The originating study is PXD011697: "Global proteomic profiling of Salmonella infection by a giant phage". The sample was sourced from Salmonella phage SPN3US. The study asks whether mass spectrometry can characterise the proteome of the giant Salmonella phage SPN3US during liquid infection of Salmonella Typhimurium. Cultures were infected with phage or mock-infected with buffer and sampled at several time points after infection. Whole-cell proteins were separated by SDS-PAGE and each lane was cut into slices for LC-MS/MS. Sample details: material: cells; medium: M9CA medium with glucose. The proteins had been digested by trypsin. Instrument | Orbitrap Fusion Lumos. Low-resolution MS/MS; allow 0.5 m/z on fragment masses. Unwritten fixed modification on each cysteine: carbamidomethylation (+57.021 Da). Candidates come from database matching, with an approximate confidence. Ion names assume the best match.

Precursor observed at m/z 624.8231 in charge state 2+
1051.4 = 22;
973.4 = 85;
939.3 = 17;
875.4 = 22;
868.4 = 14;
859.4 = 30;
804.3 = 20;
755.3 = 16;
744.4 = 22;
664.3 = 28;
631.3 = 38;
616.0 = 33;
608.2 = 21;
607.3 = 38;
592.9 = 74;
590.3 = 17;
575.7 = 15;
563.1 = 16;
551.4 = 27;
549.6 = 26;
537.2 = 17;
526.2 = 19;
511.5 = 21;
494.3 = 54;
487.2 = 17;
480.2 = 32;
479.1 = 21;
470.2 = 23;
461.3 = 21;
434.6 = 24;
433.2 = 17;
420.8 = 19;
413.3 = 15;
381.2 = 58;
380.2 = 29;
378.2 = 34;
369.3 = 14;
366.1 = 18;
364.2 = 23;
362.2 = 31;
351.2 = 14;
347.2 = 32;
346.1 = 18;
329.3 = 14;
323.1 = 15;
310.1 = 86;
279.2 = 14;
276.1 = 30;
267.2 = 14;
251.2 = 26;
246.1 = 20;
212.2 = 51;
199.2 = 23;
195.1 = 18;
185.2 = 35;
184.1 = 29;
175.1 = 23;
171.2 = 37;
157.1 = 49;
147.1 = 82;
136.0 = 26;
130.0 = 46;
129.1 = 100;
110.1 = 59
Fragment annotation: 110.1 Imm-H; 129.1 y1-H2O; 136.0 Imm-Y; 147.1 y1; 276.1 b2; 310.1 y2; 362.2 a3; 378.2 b6^2; 381.2 y3; 487.2 b4-H2O; 494.3 y4; 551.4 y9^2; 590.3 a5; 616.0 precursor-H2O^2; 631.3 y5; 744.4 y6; 755.3 b6; 859.4 y7; 868.4 b7; 973.4 y8
Best hit: M[Oxidation]KNDLHLAYK
Probability: 99%
Next best: -
Mods: oxidation on M1 | Molecular formula: C55H89N15O16S | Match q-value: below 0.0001 | Protein match: Uncharacterized protein (SPN3US_0165, G5DEQ8) | Residues: 1-10 | Species: Salmonella phage | Measured neutral mass: 1247.632 Da | Order not shown by the fragments: none